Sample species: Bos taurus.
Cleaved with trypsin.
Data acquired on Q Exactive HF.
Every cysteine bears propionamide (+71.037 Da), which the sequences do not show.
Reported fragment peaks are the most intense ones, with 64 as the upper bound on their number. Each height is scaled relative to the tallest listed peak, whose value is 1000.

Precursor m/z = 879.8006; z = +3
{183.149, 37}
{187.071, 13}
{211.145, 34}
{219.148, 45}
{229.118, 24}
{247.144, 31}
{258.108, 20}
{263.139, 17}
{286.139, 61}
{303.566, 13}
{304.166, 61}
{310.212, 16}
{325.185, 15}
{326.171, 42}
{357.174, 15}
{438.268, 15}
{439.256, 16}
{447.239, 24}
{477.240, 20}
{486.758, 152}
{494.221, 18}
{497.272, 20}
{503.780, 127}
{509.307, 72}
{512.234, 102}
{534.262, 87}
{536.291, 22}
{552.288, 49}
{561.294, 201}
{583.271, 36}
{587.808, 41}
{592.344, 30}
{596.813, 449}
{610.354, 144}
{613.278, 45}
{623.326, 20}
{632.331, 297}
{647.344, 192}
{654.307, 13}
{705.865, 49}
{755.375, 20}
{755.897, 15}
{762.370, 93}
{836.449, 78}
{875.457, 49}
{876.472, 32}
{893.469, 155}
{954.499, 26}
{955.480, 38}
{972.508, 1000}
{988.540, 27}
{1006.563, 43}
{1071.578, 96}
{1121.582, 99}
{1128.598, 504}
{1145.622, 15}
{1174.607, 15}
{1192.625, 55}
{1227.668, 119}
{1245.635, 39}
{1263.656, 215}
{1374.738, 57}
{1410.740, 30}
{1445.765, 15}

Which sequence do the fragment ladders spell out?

At charge 3+, a precursor m/z of 879.8006 gives a neutral mass of 2636.380 Da.

y ions: C-terminus first, starting mass water plus a proton (19.018):
y ion 477.240: +458.222 = residues left unassigned
y ion 534.262: +57.022 = G
y ion 647.344: +113.082 = L/I
y ion 762.370: +115.026 = D
y ion 875.457: +113.087 = L/I
y ion 972.508: +97.051 = P
y ion 1071.578: +99.070 = V
y ion 1128.598: +57.020 = G
y ion 1227.668: +99.070 = V
y ion 1374.738: +147.070 = F
y ion 1445.765: +71.027 = A
Difference between MH+ and the last y ion: 1191.62 = residues left unassigned

b series (read from the N-terminus; start 1.007, a proton):
b2 211.145: +210.138 = a mass that would fit L/I + P
b3 310.212: +99.067 = V
b4 438.268: +128.056 = Q
b5 509.307: +71.039 = A
b6 610.354: +101.047 = T
b8 836.449: +226.095 = a mass that would fit E + P
b9 893.469: +57.020 = G
b10 1006.563: +113.094 = L/I
b11 1121.582: +115.019 = D
b12 1192.625: +71.043 = A
b13 1263.656: +71.031 = A

Partial sequence: <gap 210.138>VQAT<gap 226.095>GLDAAFVGVPLDLG<gap 458.222>. L stands for leucine or isoleucine, which have the same mass.

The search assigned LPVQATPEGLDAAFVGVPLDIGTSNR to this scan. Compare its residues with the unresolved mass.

LP weighs 210.137, for the gap of 210.138.
PE weighs 226.095, for the gap of 226.095.
TSNR weighs 458.224, for the gap of 458.222.
Peptide mass: 2636.381 Da (calculated).

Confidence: highly likely, 85%
Runners-up: PLVQATPEGLDAAFVGVPLDIGTSNR, less likely, 10%
What each peak is for the first candidate:
a2: 183.15
internal EG: 187.07
b2: 211.15
internal FV-CO: 219.15
internal LD: 229.12
internal FV: 247.14
internal DAA: 258.11
internal GLD: 286.14
internal FVG: 304.17
b3: 310.21
internal PVQ: 325.19
internal PLD: 326.17
internal GLDA: 357.17
b4: 438.27
internal PLDI: 439.26
y4: 477.24
y9^2: 486.76
internal PVQAT: 497.27
b5: 509.31
internal PEGLD: 512.23
y5: 534.26
y10^2: 536.29
internal PEGLDA: 583.27
b6-H2O: 592.34
b6: 610.35
y6: 647.34
y7: 762.37
b8: 836.45
y8: 875.46
b9: 893.47
y9-H2O: 954.50
y9-NH3: 955.48
y9: 972.51
b10-H2O: 988.54
b10: 1006.56
y10: 1071.58
b11: 1121.58
y11: 1128.60
b12-H2O: 1174.61
b12: 1192.63
y12: 1227.67
b13-H2O: 1245.64
b13: 1263.66
y13: 1374.74
y14: 1445.77